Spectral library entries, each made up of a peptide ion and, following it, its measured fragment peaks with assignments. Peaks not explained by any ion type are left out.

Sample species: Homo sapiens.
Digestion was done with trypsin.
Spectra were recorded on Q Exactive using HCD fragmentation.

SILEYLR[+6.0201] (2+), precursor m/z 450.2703
136.0762:0.027 <immonium Y>
164.1127:0.018 <y1-NH3>
173.1291:1.000 <a2>
181.1397:0.125 <y1>
201.1241:0.204 <b2>
215.1399:0.057 <internal-LE-CO>
243.1345:0.072 <internal-LE>
249.1608:0.018 <internal-YL-CO>
277.1556:0.013 <internal-YL>
277.1972:0.052 <y2-NH3>
293.1145:0.012 <internal-EY>
294.2242:0.024 <y2>
314.2086:0.015 <b3>
406.1983:0.035 <internal-LEY>
440.2612:0.030 <y3-NH3>
457.2878:0.206 <y3>
568.3206:0.030 <y4-H2O>
586.3312:0.264 <y4>
682.3854:0.016 <y5-NH3>
699.4149:0.777 <y5>
Reliability: 99%

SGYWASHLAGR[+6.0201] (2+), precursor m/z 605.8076
101.0716:0.110 <internal-AG-CO>
129.0666:0.144 <internal-AG>
136.0761:1.000 <immonium Y>
159.0918:0.634 <immonium W>
308.1243:0.097 <b3>
309.1982:0.185 <y3>
422.2799:0.145 <y4>
452.2512:0.147 <y8^2+>
559.3389:0.207 <y5>
646.3734:0.407 <y6>
717.4085:0.717 <y7>
903.4848:0.260 <y8>
Reliability: 99%

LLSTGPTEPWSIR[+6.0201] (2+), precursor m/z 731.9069
155.0826:0.204 <internal-GP>
159.0924:0.137 <immonium W>
181.1399:0.197 <y1>
199.1811:0.976 <a2>
201.1245:0.095 <internal-LS>
227.1761:0.514 <b2>
256.1299:0.110 <internal-TGP>
314.2078:0.122 <b3>
381.2551:0.078 <y3>
397.2421:0.087 <b4-H2O>
496.2687:0.402 <y8^2+>
569.3342:0.077 <b6>
664.3894:1.000 <y5>
793.4240:0.185 <y6>
894.4761:0.156 <y7>
991.5359:0.701 <y8>
1048.5540:0.836 <y9>
1149.5963:0.358 <y10>
1218.6266:0.079 <y11-H2O>
1236.6356:0.822 <y11>
Reliability: 99%